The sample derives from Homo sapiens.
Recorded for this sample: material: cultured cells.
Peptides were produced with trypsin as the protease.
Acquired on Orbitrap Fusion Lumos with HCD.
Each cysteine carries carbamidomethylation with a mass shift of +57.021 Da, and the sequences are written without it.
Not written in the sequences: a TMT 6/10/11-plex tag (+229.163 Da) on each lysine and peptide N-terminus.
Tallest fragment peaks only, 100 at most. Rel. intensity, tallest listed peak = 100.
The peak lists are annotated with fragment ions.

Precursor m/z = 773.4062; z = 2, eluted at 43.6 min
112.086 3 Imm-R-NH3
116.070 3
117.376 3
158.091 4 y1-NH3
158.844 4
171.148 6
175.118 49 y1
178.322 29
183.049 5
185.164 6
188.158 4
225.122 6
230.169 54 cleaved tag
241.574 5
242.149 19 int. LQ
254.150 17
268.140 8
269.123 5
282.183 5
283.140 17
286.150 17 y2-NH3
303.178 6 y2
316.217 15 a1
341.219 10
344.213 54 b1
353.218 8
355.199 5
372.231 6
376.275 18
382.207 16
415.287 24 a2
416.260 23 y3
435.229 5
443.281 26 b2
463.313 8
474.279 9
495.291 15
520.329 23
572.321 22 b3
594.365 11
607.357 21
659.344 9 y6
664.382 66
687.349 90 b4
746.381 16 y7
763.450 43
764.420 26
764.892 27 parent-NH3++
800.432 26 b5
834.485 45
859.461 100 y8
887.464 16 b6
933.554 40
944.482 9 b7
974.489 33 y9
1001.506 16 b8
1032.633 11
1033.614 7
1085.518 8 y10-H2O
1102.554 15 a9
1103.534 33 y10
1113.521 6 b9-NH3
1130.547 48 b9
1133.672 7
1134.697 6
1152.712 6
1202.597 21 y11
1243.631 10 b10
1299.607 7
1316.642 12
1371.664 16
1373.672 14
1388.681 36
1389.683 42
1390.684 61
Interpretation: NVEDLSGGELQR [secure]
Theoretical neutral mass: 1544.7997 Da | Mass error: -1.2 ppm | Matched intensity: 53% | Bond coverage: 11 of 11 | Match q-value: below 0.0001 | Protein: ATP-binding cassette sub-family E member 1 (ABCE1, P61221) | Location: 213-224 | Precursor neutral mass: 1544.798 Da